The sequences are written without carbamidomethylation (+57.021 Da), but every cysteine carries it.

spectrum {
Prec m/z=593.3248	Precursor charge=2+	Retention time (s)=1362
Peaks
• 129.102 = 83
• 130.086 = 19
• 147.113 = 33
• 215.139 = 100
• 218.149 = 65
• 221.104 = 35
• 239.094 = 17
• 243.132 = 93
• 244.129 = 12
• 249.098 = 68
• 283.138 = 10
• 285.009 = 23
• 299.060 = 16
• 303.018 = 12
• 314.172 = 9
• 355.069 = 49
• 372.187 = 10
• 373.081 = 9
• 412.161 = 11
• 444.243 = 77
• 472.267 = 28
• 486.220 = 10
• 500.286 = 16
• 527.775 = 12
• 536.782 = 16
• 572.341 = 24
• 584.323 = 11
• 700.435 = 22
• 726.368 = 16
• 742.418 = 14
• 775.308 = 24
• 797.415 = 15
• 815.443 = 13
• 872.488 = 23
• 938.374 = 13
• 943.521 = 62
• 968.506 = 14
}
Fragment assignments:
ion	m/z
y1-H2O+	129.102
y1-NH3+	130.086
y1+	147.113
a2+	215.139
y2+	218.149
b2+	243.132
internal-DK	244.129
b3+	314.172
internal-AGDK	372.187
y4+	444.243
y9++	472.267
b5+	486.220
y10-H2O++	527.775
y10++	536.782
y5+	572.341
prec-H2O++	584.323
y6+	700.435
b7+	742.418
y8+	872.488
y9+	943.521
b9+	968.506
Putative peptide: LEAGDKKPEAK
Probability: 99%
Formula: C51H88N14O18; Precursor mass error: -4.3 ppm; Matched intensity: 68%; Bond coverage: 8 of 10; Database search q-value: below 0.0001; Protein match: NADH dehydrogenase [ubiquinone] iron-sulfur protein 3, mitochondrial (Ndufs3, D3ZG43); Protein's organism: Rattus norvegicus

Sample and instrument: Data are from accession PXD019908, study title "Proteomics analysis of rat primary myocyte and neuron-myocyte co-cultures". The origin of the sample is Rattus norvegicus. The study asks how sympathetic neurons affect cardiomyocyte network dynamics and conduction, using neonatal rat cardiomyocyte monocultures and sympathetic stellate neuron–cardiomyocyte co-cultures. Label-free proteomics compared co-cultures with myocyte monocultures. Only the co-culture runs are in this set. Protease used: trypsin. Which instrument? Q Exactive.